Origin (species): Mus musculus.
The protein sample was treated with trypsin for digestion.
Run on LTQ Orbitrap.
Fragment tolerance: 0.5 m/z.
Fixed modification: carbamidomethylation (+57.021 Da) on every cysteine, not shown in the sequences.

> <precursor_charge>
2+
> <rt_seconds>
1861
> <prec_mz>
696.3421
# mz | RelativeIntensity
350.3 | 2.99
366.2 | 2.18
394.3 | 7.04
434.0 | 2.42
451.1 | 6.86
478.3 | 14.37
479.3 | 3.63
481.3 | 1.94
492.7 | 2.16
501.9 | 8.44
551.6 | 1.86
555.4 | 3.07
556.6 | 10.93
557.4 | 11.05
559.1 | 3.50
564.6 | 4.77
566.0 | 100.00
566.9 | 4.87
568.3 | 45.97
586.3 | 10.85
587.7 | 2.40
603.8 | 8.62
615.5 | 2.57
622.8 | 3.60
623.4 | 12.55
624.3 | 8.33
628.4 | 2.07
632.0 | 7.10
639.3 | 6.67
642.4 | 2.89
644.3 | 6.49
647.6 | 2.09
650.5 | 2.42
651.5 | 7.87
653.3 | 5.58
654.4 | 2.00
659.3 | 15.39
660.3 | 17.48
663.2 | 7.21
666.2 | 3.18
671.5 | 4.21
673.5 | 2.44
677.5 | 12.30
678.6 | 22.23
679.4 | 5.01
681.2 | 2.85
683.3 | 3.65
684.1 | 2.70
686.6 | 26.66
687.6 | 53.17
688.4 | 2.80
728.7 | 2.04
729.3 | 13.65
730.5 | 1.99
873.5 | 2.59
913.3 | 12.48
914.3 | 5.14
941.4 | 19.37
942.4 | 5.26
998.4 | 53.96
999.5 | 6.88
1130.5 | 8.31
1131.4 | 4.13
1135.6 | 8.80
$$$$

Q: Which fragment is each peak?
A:
481.3  y(5)
628.4  y(6) +F
729.3  y(7) +T
941.4  y(9) +PD
998.4  y(10) +G
1135.6  y(11) +H
568.3  y(11)^2
603.8  y(12)^2 +A
639.3  y(13)^2 +A
394.3  b(4)
451.1  b(5) +G
663.2  b(7) +PD
366.2  a(4)
687.6  prec-H2O^2
730.5  y(7) iso1
942.4  y(9) iso1
999.5  y(10) iso1

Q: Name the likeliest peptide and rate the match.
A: NAAHGPDTFASAAR[+6.0201] (near certain)

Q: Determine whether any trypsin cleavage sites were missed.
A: Missed sites: 0.

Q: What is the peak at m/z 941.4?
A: The peak at m/z 941.4 belongs to y(9), i.e. the last 9 residues (PDTFASAAR), charge 1+.

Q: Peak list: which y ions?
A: y5, y6, y7, y9, y10, y11, y12 and y13.

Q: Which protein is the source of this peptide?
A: Nucleoside diphosphate kinase homolog 7 (Nme7, Q9QXL8), residues 222 to 235.